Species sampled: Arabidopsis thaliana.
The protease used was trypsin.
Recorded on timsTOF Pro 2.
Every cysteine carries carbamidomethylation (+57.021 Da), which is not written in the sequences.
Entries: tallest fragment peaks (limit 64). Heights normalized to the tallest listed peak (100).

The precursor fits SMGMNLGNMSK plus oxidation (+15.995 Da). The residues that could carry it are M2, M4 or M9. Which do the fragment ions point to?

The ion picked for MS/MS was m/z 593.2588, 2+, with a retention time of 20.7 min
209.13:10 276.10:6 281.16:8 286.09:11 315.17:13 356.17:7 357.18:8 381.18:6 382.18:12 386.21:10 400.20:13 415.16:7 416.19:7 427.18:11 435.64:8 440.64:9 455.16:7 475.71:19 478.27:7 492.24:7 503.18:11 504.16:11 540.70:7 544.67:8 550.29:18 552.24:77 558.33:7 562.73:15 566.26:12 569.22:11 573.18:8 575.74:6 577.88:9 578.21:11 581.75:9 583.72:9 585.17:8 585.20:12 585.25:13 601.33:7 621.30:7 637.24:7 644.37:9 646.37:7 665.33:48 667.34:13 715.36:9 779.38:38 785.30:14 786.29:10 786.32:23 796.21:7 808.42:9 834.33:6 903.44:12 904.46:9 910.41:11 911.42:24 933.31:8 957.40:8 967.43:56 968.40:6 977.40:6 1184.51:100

Localized to M9: SMGMNLGNM[Oxidation]SK. Ion evidence (y5 at 552.24, y6 at 665.33 and y7 at 779.38) fits M9, not M4. A modification at M9 accounts for y5 at 552.24, y6 at 665.33 and y9 at 967.43, whereas one at M2 does not.

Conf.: 0.99
Interpreted peaks:
m/z 276.10: b3
m/z 381.18: y3
m/z 416.19: int(GMNL)
m/z 475.71: y9-NH3++
m/z 503.18: b5-H2O
m/z 504.16: b5-NH3
m/z 552.24: y5
m/z 665.33: y6
m/z 779.38: y7
m/z 903.44: y9-CH4SO
m/z 910.41: y8
m/z 967.43: y9